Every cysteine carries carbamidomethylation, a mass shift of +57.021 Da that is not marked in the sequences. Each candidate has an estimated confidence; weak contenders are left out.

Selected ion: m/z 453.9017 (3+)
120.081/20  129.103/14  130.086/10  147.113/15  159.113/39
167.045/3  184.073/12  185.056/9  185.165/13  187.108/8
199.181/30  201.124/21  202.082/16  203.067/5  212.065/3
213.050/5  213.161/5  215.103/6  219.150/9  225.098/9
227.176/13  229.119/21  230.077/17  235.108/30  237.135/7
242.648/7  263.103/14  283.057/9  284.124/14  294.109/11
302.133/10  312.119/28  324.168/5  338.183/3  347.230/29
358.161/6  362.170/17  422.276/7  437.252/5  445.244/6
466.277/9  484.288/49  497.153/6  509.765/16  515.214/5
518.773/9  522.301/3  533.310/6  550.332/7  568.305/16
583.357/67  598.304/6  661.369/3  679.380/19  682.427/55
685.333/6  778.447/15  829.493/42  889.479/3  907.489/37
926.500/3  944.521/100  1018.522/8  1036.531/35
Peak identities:
y1+	147.113
y3+	347.230
y4+	484.288
y4++	242.648
y5+	583.357
y6+	682.427
y7+	829.493
y8+	944.521
y9++	522.301
b2+	230.077
y1-H2O+	129.103
y1-NH3+	130.086
y4-H2O+	466.277
b2-H2O+	212.065
b2-NH3+	213.050
a2+	202.082
internal SV-CO	159.113
internal DS-H2O	185.056
internal SV	187.108
internal SL	201.124
internal DS	203.067
internal VD	215.103
internal HS	225.098
internal DF-CO	235.108
internal VH	237.135
internal DF	263.103
internal DSV-H2O	284.124
internal DSV	302.133
internal VHS	324.168
internal HSL	338.183
internal VDF	362.170
internal VHSL	437.252
imm(F)	120.081
Proposed peptide: NDSVDFVVHSLK
Posterior probability: 99%
Mods: none | Monoisotopic mass: 1358.6830 Da | Precursor error: +0.2 ppm | Backbone bonds with an ion: 9 of 11 | Protein: hydroxymethylbilane synthase (LOC113505143, A0A7E5WRT1) | Order taken from the database: N1-D2, S10-L11

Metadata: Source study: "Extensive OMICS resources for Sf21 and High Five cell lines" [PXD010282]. The study covers Spodoptera frugiperda and Trichoplusia ni. Recorded for this sample: strain: High Five; material: cells; extract: tryptic peptides, high pH reversed-phase prefractionated; method: MaxQuant Andromeda peak list, HCD FTMS. Digestion was done with trypsin. Processing: isotope clusters collapsed and converted to charge 1; other peaks left as measured.